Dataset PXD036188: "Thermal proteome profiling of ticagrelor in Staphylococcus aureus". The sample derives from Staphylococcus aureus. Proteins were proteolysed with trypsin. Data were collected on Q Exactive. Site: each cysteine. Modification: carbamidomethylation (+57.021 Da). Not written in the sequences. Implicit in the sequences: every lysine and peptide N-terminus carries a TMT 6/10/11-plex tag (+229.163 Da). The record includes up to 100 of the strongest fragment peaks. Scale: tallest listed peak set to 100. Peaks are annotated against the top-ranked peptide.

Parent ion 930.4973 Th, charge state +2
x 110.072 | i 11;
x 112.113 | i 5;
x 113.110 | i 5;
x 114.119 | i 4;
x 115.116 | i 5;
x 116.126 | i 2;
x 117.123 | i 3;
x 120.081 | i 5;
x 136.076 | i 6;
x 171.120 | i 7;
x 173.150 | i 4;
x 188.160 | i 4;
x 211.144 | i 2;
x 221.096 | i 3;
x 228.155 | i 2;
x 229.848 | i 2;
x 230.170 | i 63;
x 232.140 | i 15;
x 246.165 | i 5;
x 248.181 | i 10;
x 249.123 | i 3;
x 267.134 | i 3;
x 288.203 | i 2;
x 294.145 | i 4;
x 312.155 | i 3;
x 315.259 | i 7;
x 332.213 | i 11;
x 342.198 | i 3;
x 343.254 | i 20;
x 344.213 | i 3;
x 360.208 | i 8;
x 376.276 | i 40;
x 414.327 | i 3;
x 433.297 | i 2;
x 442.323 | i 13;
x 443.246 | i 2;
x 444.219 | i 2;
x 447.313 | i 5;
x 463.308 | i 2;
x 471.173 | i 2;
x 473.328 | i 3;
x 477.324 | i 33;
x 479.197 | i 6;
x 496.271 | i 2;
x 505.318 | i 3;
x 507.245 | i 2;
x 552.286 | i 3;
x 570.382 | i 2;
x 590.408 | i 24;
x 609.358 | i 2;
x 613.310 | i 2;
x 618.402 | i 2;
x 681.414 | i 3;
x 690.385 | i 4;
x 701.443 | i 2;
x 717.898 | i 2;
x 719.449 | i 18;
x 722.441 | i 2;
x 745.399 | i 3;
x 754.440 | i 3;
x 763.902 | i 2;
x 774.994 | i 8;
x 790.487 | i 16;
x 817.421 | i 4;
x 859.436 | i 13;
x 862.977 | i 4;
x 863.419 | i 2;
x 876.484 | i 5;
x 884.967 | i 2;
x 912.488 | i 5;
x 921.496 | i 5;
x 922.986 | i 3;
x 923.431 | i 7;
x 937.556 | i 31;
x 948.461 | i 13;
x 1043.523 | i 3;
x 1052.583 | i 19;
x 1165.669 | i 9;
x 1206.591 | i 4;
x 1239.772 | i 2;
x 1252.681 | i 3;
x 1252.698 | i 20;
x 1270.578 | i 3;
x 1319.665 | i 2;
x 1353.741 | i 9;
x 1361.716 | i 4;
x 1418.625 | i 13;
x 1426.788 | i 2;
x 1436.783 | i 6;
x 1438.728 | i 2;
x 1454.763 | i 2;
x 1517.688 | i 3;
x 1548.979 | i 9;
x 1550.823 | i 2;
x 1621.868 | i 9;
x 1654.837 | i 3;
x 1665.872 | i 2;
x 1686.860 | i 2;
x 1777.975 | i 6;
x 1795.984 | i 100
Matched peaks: 376.28 (y1) | 477.32 (y2) | 590.41 (y3) | 719.45 (y4) | 790.49 (y5) | 937.56 (y6) | 1052.58 (y7) | 1165.67 (y8) | 1252.70 (y9) | 1353.74 (y10) | 344.21 (b1) | 507.25 (b2) | 923.43 (b6) | 1270.58 (b9) | 701.44 (y4-H2O) | 921.50 (precursor-H2O 2+) | 120.08 (Imm-F) | 230.17 (intact tag)
Top hit: NM[+31.9898]TSLDFAEITK (probable)
PTMs: dioxidation on M2
Theoretical neutral mass: 1858.9752 Da
Intensity explained: 39%
Source protein: Large ribosomal subunit protein uL2 (rplB, P60431)
Position in protein: 15-26
Neutral mass: 1858.980 Da
Residues whose order the peaks leave open: none